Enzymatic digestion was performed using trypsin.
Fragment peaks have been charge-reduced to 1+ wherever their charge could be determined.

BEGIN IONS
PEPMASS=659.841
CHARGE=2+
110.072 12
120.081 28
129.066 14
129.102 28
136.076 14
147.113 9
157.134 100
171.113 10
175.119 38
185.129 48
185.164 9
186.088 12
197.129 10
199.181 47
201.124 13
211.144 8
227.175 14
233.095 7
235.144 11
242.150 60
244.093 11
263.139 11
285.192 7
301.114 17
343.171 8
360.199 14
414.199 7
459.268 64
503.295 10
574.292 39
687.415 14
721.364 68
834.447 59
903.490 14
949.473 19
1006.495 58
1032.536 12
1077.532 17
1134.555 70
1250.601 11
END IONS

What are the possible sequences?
{"ALGAGDLFDVNAR": "firm, 99%"}

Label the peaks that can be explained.
- 120.081: immonium F
- 129.066: internal GA
- 157.134: a2+
- 171.113: internal LG
- 175.119: y1+
- 185.129: b2+
- 186.088: internal NA
- 242.150: b3+
- 244.093: internal AGD
- 301.114: internal GAGD
- 343.171: y3-NH3+
- 360.199: y3+
- 459.268: y4+
- 574.292: y5+
- 721.364: y6+
- 834.447: y7+
- 949.473: y8+
- 1006.495: y9+
- 1077.532: y10+
- 1134.555: y11+